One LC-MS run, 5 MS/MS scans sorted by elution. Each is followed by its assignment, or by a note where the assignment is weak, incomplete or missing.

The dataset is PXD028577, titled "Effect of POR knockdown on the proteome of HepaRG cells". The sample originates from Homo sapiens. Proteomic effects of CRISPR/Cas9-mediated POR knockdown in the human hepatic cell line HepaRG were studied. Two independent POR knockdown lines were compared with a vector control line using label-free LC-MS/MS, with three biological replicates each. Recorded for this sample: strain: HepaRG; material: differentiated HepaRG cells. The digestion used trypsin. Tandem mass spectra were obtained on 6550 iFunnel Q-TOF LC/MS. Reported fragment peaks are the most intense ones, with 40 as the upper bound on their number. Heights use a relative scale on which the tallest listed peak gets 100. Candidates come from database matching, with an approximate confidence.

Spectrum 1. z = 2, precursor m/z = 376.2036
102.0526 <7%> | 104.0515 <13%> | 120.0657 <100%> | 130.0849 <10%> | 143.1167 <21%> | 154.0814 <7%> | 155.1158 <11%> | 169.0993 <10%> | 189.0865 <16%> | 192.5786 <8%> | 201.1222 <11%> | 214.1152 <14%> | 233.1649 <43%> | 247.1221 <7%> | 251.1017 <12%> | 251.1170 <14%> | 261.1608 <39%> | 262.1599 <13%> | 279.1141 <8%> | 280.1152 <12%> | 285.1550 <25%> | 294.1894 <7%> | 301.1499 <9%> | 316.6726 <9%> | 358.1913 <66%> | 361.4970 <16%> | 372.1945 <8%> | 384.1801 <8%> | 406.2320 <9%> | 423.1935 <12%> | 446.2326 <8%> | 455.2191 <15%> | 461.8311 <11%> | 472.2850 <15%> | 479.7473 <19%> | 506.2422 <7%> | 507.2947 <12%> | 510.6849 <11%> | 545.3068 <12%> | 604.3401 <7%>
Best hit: FLANVST - 98%
Formula: C34H54N8O11
Calculated mass: 750.3912 Da
Neutral mass: 750.393 Da
Specificity: one end was not made by the enzyme
Order taken from the database: A3-N4
Peak identities: 120.0657 -> y(1), 233.1649 -> a(2), 261.1608 -> b(2), 285.1550 -> int(ANV), 189.0865 -> y(2)-H2O, 545.3068 -> b(5), 301.1499 -> int(NVS), 446.2326 -> b(4), 604.3401 -> y(6)

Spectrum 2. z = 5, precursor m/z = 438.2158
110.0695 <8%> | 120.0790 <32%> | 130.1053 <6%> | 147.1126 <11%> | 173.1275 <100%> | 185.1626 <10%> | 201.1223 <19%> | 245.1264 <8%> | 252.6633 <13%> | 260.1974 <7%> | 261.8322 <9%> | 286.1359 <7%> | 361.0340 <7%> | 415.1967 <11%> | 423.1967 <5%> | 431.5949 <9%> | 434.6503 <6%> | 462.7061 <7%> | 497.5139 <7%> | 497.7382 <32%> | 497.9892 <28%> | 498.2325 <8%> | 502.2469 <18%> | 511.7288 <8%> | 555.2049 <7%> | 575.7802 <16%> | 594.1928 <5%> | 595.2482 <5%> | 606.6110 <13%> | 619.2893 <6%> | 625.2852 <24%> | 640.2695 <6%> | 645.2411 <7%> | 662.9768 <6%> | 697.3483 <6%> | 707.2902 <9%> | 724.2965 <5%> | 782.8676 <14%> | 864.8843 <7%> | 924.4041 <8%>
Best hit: not identified
Neutral mass: 2186.043 Da

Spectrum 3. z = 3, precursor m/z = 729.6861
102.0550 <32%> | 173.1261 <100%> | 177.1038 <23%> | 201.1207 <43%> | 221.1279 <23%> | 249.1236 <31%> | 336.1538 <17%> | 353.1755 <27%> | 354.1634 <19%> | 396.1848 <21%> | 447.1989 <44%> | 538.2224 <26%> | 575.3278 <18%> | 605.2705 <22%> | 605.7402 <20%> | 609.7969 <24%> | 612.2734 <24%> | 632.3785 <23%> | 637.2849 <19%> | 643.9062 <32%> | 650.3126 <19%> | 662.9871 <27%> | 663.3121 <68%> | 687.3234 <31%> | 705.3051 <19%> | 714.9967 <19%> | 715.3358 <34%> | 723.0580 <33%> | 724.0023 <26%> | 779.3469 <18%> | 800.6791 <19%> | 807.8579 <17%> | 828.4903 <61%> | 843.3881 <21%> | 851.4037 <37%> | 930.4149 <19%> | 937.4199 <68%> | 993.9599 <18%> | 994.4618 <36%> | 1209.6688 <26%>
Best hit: TVIGDHGDELFSVFGAPFLK plus a calcium ion in place of two protons (+37.947 Da), site not determined - 40%
Neutral mass: 2186.036 Da
Peak identities: 173.1261 -> a(2), 937.4199 -> y(17)²⁺, 201.1207 -> b(2), 851.4037 -> y(15)²⁺, 994.4618 -> y(18)²⁺ isotope, 102.0550 -> E immonium, 538.2224 -> b(10)²⁺, 724.0023 -> prec-NH3³⁺, 632.3785 -> y(6), 993.9599 -> y(18)²⁺

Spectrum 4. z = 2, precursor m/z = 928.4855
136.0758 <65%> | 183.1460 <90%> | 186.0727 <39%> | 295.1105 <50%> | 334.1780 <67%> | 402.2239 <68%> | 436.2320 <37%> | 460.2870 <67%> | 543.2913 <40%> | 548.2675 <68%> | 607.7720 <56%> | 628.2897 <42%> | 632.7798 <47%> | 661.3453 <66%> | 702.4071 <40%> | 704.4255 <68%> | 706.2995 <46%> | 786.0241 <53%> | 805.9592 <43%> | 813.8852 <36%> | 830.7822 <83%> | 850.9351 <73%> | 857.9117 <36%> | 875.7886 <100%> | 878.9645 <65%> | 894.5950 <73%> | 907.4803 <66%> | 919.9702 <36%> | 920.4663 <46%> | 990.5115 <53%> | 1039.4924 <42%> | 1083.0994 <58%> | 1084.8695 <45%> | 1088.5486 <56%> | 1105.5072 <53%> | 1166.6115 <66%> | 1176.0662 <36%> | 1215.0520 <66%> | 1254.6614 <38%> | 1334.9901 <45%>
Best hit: unassigned
Neutral mass: 1854.956 Da

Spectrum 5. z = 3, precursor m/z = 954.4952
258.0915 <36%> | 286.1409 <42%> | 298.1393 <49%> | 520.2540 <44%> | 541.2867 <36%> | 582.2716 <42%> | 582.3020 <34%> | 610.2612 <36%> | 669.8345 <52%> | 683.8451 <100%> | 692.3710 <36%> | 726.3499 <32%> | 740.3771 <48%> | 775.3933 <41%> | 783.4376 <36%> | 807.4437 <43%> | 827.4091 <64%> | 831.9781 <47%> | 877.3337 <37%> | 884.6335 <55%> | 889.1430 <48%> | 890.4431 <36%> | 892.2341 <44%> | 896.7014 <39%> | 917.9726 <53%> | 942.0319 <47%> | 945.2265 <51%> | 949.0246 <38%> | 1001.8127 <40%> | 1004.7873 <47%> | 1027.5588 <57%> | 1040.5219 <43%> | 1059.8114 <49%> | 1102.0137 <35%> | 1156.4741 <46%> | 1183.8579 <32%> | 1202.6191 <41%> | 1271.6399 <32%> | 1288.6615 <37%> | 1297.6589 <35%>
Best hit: unassigned
Neutral mass: 2860.464 Da